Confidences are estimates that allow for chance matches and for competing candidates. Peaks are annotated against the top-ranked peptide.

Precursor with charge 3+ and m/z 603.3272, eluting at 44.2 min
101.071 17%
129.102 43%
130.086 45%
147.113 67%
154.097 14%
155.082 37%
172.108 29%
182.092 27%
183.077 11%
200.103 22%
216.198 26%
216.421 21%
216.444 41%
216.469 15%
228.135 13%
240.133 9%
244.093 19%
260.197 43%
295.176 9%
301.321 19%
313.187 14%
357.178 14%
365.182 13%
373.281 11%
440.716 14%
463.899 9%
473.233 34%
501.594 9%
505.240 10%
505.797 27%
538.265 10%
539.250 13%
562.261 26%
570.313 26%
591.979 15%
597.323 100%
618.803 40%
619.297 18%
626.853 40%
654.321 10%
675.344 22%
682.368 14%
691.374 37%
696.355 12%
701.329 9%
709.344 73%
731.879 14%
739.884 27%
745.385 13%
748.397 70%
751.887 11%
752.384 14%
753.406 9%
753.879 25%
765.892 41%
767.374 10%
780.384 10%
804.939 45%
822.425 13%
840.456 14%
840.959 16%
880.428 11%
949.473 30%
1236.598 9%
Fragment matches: y1 +K at 147.11, y2 +I at 260.20, y3 +I at 373.28, y9^2+ at 570.31, y10^2+ +I at 626.85, y11^2+ +E at 691.37, y12^2+ +N at 748.40, y13^2+ +L at 804.94, y14^2+ +A at 840.46, b2 +QA at 200.10, b3 +L at 313.19, y1-H2O at 129.10, y1-NH3 at 130.09, y11-H2O^2+ at 682.37, y12-NH3^2+ at 739.88, b2-H2O at 182.09, b2-NH3 at 183.08, b3-H2O at 295.18, b5-H2O at 538.27, b5-NH3 at 539.25, b7-H2O at 780.38, b12-H2O^2+ at 709.34, b13-H2O^2+ at 765.89, b14-H2O^2+ at 822.43, a1 at 101.07, a2 at 172.11, precursor-H2O^3+ at 597.32, int. LN at 228.14, int. NE at 244.09, int. LNE at 357.18, y14^2+ M+1 at 840.96
Proposed peptides:
1. QALNEIETRHNEIIK (secure)
Modified residues: none
Formula: C77H130N24O26
Mass error: +0.5 ppm
Share of listed intensity explained: 61%
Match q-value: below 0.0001
Taxon: Mus musculus
Residues whose order the peaks leave open: E7-E12

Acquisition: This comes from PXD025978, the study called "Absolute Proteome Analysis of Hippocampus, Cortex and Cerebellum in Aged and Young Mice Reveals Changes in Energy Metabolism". Species sampled: Mus musculus. Conditions of this sample: strain: C57BL/10J; extract: SDS lysate, MED FASP LysC and trypsin digest. The protease used was trypsin. Run on Q Exactive HF, fragmented with HCD.